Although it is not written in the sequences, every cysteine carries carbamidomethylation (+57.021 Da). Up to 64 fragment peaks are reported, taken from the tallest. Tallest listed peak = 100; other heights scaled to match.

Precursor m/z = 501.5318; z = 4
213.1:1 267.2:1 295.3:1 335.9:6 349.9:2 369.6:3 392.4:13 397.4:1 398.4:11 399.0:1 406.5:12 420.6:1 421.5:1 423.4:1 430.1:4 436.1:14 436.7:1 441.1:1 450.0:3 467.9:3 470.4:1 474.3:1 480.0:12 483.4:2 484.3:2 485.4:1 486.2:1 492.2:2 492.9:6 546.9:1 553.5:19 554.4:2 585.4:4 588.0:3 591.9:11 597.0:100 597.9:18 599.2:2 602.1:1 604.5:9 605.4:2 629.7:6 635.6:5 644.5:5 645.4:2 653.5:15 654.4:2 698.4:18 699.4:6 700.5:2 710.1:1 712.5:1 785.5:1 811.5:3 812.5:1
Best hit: VLKEDILSFIKDQETPK
Confidence: 99%
Mods: none
Theoretical neutral mass: 2002.0987 Da
Stretches of unproven order: V1-D5, I10-K17
Peak labels: y10++ (597.0) | y9++ (553.5) | b6 (698.4) | y11++ (653.5) | y11+++ (436.1) | y10-H2O+++ (392.4) | b7++ (406.5) | y8++ (480.0) | y10+++ (398.4) | y15-H2O+++ (591.9) | b5 (585.4) | b8++ (450.0) | b7 (811.5) | b6++ (349.9) | b7 13C (812.5)

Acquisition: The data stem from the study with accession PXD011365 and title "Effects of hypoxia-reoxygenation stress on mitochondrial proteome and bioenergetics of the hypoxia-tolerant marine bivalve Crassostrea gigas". Sample: Magallana gigas. Sample details: material: gill mitochondria; extract: phosphoprotein-enriched mitochondrial proteins. Digest: trypsin. For these spectra the fragmentation method was CID. Fragment masses are of low resolution, good to about 0.5 m/z.